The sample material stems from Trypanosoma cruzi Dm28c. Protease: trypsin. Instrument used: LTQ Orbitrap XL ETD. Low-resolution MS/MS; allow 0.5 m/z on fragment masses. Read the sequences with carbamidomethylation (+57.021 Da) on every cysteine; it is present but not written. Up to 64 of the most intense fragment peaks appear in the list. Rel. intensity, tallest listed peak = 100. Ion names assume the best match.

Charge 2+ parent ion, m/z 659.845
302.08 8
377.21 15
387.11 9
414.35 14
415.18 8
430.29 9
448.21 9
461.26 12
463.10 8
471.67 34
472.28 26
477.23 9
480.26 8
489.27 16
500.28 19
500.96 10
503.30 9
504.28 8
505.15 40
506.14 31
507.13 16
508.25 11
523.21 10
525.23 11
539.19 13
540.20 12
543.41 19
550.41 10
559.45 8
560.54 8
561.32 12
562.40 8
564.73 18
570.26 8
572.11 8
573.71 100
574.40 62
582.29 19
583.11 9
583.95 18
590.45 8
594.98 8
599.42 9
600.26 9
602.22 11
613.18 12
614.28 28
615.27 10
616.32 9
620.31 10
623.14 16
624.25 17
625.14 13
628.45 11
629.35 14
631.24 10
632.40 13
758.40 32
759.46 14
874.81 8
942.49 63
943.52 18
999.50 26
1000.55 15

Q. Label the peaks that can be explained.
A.
mz,ion
430.29,y4
590.45,y5 +C
758.40,y7 +PA
942.49,y9 +PS
471.67,y9++
999.50,y10 +G
500.28,y10++
573.71,y11++ +F
377.21,b4
561.32,b6 +PS
302.08,b3-H2O
759.46,y7 13C
943.52,y9 13C
1000.55,y10 13C

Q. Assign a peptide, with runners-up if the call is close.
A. {"ATFGPSPACVLAK": 0.99}

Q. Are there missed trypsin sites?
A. Count: 0.

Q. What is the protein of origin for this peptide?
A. Succinate dehydrogenase flavoprotein subunit (TCDM_04262, V5BR79), residues 357 to 369.

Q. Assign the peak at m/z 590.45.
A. The signal at m/z 590.45 is annotated y5: the last 5 residues (CVLAK), charge 1+.

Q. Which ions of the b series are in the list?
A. b4 and b6.